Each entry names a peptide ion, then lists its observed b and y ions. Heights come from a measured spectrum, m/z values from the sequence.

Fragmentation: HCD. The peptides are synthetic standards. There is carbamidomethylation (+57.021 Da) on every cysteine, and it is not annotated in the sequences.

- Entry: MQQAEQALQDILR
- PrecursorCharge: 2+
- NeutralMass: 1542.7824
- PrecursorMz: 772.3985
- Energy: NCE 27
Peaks
• 260.106;100% (b2)
• 1156.632;90% (y10)
• 1284.691;83% (y11)
• 1085.595;80% (y9)
• 828.494;75% (y7)
• 956.552;74% (y8)
• 757.457;68% (y6)
• 644.373;57% (y5)
• 388.165;54% (b3)
• 516.314;37% (y4)
• 459.202;31% (b4)
• 288.203;26% (y2)
• 642.849;22% (y11^2)
• 175.119;20% (y1)
• 588.245;19% (b5)
• 401.287;17% (y3)
• 787.340;15% (b7)
• 706.878;10% (y12^2)
• 716.303;10% (b6)
• 900.424;8% (b8)
• 1028.483;5% (b9)
• 1143.510;3% (b10)
• 1256.594;3% (b11)
• 1369.678;2% (b12)
• 1412.749;2% (y12)
• 543.301;1% (y9^2)

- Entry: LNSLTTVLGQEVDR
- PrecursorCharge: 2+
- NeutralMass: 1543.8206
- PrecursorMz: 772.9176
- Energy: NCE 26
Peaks
• 816.421;100% (y7)
• 703.337;99% (y6)
• 1117.585;66% (y10)
• 1016.537;51% (y9)
• 915.489;33% (y8)
• 315.166;28% (b3)
• 228.134;23% (b2)
• 1317.701;20% (y12)
• 518.257;10% (y4)
• 646.315;10% (y5)
• 1230.669;9% (y11)
• 175.119;8% (y1)
• 729.414;8% (b7)
• 290.146;7% (y2)
• 428.250;6% (b4)
• 529.298;6% (b5)
• 389.214;5% (y3)
• 842.498;4% (b8)
• 559.296;2% (y10^2)
• 630.346;2% (b6)
• 659.354;2% (y12^2)
• 716.376;2% (y13^2)
• 1027.578;1% (b10)

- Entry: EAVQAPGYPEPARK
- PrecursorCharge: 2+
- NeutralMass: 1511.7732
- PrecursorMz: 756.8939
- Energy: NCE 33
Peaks
• 1014.537;100% (y9)
• 697.399;30% (y6)
• 1085.574;27% (y10)
• 201.087;20% (b2)
• 471.304;12% (y4)
• 507.772;11% (y9^2)
• 1213.632;9% (y11)
• 499.251;8% (b5)
• 300.155;7% (b3)
• 428.214;7% (b4)
• 917.484;7% (y8)
• 543.291;4% (y10^2)
• 860.462;3% (y7)
• 656.854;2% (y12^2)
• 607.320;1% (y11^2)
• 816.389;1% (b8)

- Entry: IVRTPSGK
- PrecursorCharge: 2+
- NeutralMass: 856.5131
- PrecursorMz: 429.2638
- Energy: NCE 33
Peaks
• 744.436;100% (y7)
• 147.113;86% (y1)
• 645.368;78% (y6)
• 711.415;67% (b7)
• 204.134;50% (y2)
• 654.393;40% (b6)
• 470.309;35% (b4)
• 369.261;23% (b3)
• 388.219;18% (y4)
• 489.267;13% (y5)
• 372.722;11% (y7^2)
• 213.160;10% (b2)
• 291.166;10% (y3)
• 235.658;6% (b4^2)
• 284.184;5% (b5^2)

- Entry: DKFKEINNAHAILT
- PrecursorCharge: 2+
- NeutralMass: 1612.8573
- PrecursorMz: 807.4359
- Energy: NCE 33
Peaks
• 634.823;100% (b11^2)
• 599.304;56% (b10^2)
• 691.365;37% (b12^2)
• 244.129;20% (b2)
• 391.198;20% (b3)
• 747.907;15% (b13^2)
• 749.922;14% (y13^2)
• 1060.542;14% (b9)
• 233.150;7% (y2)
• 519.293;6% (b4)
• 648.335;6% (b5)
• 554.330;5% (y5)
• 739.410;4% (y7)
• 761.419;4% (b6)
• 1095.579;4% (y10)
• 530.775;3% (b9^2)
• 853.453;3% (y8)
• 966.537;3% (y9)
• 1223.674;3% (y11)
• 875.462;2% (b7)
• 989.505;2% (b8)
• 1197.601;2% (b10)
• 1268.638;2% (b11)
• 685.875;1% (y12^2)

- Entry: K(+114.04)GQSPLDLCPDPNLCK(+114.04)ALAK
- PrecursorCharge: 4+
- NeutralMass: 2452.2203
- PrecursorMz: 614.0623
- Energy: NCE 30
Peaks
• 670.853;100% (y11^2)
• 564.813;72% (y9^2)
• 515.257;36% (b4)
• 750.869;33% (y12^2)
• 840.421;30% (b7)
• 1128.619;18% (y9)
• 420.714;16% (b7^2)
• 804.440;13% (y6)
• 953.505;13% (b8)
• 147.113;11% (y1)
• 725.394;10% (b6)
• 622.327;9% (y10^2)
• 218.150;8% (y2)
• 306.659;8% (b5^2)
• 477.256;8% (b8^2)
• 612.310;8% (b5)
• 428.225;7% (b3)
• 1340.699;7% (y11)
• 557.271;6% (b9^2)
• 917.524;6% (y7)
• 644.409;5% (y5)
• 807.411;5% (y13^2)
• 864.924;5% (y14^2)
• 1113.536;5% (b9)
• 402.271;4% (y4)
• 331.234;3% (y3)
• 363.201;3% (b6^2)
• 447.571;3% (y11^3)
• 1031.567;3% (y8)
• 300.167;2% (b2)
• 605.798;2% (b10^2)
• 921.466;2% (y15^2)
• 1243.646;2% (y10)
• 500.915;1% (y12^3)

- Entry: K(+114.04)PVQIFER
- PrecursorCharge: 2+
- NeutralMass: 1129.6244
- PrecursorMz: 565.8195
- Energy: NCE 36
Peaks
• 888.494;100% (y7)
• 791.441;37% (y6)
• 692.373;36% (y5)
• 564.314;16% (y4)
• 175.119;14% (y1)
• 439.266;11% (b3)
• 451.230;11% (y3)
• 444.751;8% (y7^2)
• 340.198;6% (b2)
• 304.162;3% (y2)
• 567.325;3% (b4)
• 680.409;2% (b5)

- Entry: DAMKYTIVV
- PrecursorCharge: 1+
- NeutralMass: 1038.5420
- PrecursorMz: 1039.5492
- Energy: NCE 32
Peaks
• 609.270;100% (b5)
• 710.318;99% (b6)
• 823.402;47% (b7)
• 446.207;39% (b4)
• 318.112;35% (b3)
• 922.470;20% (b8)
• 187.071;17% (b2)
• 722.445;7% (y6)

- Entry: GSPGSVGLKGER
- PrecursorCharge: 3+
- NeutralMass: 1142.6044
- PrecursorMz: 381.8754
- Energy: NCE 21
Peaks
• 500.283;100% (y10^2)
• 451.756;22% (y9^2)
• 145.061;9% (b2)
• 361.183;4% (y3)
• 423.246;4% (y8^2)
• 659.383;4% (y6)

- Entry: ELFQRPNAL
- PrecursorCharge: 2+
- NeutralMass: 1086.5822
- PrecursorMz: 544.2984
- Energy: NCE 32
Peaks
• 845.463;100% (y7)
• 698.394;58% (y6)
• 570.336;35% (y5)
• 243.134;23% (b2)
• 132.102;16% (y1)
• 414.235;16% (y4)
• 674.362;8% (b5)
• 203.139;7% (y2)
• 956.495;6% (b8)
• 885.458;5% (b7)
• 423.235;4% (y7^2)

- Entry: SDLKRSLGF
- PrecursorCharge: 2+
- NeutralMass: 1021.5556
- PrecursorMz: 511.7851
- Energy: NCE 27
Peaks
• 410.756;100% (y7^2)
• 707.420;18% (y6)
• 579.325;13% (y5)
• 166.086;12% (y1)
• 400.735;11% (b7^2)
• 468.269;10% (y8^2)
• 223.108;9% (y2)
• 203.066;8% (b2)
• 820.504;8% (y7)
• 429.246;6% (b8^2)
• 800.462;5% (b7)
• 354.214;4% (y6^2)
• 600.346;3% (b5)
• 316.150;2% (b3)
• 687.378;2% (b6)
• 423.224;1% (y4)